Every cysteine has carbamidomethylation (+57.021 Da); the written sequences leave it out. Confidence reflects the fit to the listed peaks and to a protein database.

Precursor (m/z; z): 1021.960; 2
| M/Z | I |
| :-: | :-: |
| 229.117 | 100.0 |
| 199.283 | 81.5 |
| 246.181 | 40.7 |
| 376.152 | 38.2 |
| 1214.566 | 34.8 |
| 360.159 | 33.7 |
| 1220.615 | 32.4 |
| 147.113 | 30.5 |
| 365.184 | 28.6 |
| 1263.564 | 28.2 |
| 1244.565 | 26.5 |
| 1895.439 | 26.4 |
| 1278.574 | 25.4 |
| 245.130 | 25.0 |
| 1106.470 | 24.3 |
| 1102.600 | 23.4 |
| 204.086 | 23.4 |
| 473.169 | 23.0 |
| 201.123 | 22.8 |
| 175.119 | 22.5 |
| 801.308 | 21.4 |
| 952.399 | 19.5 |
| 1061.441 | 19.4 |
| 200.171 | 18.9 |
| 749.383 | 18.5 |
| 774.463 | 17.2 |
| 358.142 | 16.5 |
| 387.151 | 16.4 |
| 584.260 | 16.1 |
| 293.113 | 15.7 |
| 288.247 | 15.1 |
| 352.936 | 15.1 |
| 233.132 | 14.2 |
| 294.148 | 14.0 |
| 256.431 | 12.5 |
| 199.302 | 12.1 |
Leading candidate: VEMLYEGPMEDEAAIAM(+15.99)K (prob. 0.90)
Chemical formula: C87H139N19O31S3 | Monoisotopic mass: 2041.9047 Da | Share of listed intensity explained: 41% | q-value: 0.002 | Organism: Schistosoma mansoni | Neutral mass: 2041.905 Da | Residues the ladder does not order: V1-E2, L4-E6, G7-D11, E12-I15
Peaks accounted for: 147.113 [y1]; 294.148 [y2]; 365.184 [y3]; 749.383 [y7]; 1278.574 [y12]; 229.117 [b2]; 360.159 [b3]; 1106.470 [y10-H2O]; 1214.566 [y12-CH4SO]; 201.123 [a2]; 358.142 [int(PME)]; 387.151 [int(DEAA)]; 473.169 [int(PMED)]

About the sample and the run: Organism: Schistosoma mansoni. Experimental condition: material: esophageal fragment of adult worm; time: adult, 45 days after mouse infection. Proteins were subjected to digestion with trypsin. For these measurements the instrument was Q Exactive HF.